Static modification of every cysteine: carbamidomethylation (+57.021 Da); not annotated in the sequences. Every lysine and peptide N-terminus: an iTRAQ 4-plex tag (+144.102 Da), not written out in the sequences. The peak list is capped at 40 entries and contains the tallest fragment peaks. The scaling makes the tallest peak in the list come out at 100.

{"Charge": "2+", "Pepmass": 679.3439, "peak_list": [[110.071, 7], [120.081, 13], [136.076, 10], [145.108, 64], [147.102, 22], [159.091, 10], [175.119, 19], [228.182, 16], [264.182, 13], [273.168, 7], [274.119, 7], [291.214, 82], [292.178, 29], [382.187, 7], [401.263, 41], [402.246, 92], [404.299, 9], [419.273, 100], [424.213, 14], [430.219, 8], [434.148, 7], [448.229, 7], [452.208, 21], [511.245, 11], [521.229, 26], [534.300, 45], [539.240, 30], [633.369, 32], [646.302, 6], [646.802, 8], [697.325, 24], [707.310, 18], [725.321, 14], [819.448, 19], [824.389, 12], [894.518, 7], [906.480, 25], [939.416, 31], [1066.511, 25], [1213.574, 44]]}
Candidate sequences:
  FCSWVDQK, 99%
Modifications: only the fixed ones
Molecular formula: C56[13C]6H92N14[15N]2O16S
Calculated mass: 1356.6740 Da
Precursor error: -0.5 ppm
Matched intensity: 82%
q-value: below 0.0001
Organism: Mus musculus
Neutral mass: 1356.673 Da
Residues the ladder does not order: none
Annotation:
  120.081 imm F
  145.108 cleaved tag
  159.091 imm W
  264.182 a1
  274.119 int. SW
  291.214 y1
  292.178 b1
  401.263 y2-H2O
  402.246 y2-NH3
  419.273 y2
  424.213 a2
  434.148 int. CSW
  452.208 b2
  511.245 a3
  521.229 b3-H2O
  534.300 y3
  539.240 b3
  633.369 y4
  697.325 a4
  707.310 b4-H2O
  725.321 b4
  819.448 y5
  824.389 b5
  906.480 y6
  939.416 b6
  1066.511 y7

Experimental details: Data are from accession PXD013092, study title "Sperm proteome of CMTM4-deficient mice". organism=Mus musculus. Sample conditions: material: sperm; itraq mix: Cmtm4 knockout and wild type. The peptides come from proteins digested with trypsin. The spectra were recorded on Q Exactive.